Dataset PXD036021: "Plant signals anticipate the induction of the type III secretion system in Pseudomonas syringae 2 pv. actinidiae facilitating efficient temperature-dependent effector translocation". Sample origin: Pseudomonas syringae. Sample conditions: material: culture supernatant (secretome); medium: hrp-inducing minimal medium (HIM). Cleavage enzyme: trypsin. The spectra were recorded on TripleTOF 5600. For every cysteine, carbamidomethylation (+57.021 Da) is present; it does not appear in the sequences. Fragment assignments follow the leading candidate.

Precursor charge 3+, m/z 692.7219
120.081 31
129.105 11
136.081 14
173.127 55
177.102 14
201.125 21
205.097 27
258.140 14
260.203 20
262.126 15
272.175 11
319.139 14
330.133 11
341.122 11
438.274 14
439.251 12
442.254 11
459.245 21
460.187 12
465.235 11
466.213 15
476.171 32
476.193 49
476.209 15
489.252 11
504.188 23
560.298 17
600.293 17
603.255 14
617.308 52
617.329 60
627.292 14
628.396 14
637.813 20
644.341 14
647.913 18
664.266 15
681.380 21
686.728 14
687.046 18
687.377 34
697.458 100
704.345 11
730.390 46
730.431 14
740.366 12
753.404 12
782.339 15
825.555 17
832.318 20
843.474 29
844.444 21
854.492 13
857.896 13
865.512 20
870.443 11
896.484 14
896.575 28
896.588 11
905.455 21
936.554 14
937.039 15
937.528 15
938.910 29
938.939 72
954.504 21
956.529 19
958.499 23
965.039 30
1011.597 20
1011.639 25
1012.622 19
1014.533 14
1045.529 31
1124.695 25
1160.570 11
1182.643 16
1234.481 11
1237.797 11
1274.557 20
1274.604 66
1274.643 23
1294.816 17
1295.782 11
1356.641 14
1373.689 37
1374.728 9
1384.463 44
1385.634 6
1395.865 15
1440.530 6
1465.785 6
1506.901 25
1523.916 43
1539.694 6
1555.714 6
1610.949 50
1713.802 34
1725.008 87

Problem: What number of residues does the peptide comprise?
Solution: Residues: 19.

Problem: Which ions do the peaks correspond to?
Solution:
mz,ion
120.081,immonium F
177.102,a2
205.097,b2
319.139,GFN internal
438.274,PLQV internal
466.213,b4
647.913,y12++
664.266,b6-NH3
686.728,precursor-H2O+++
687.046,precursor-NH3+++
687.377,precursor-NH3+++ isotope
697.458,y6
782.339,b7
825.555,y7
854.492,y16-NH3++
896.588,y8
956.529,b18-H2O++
965.039,y18++
1011.639,y9
1124.695,y10
1237.797,y11
1294.816,y12
1395.865,y13
1506.901,y14-NH3
1523.916,y14
1610.949,y15
1725.008,y16

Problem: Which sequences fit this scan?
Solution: FGFNSQTGLIDAKPLQVIK
Est. probability: 0.99

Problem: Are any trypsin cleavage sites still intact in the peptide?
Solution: No site was missed.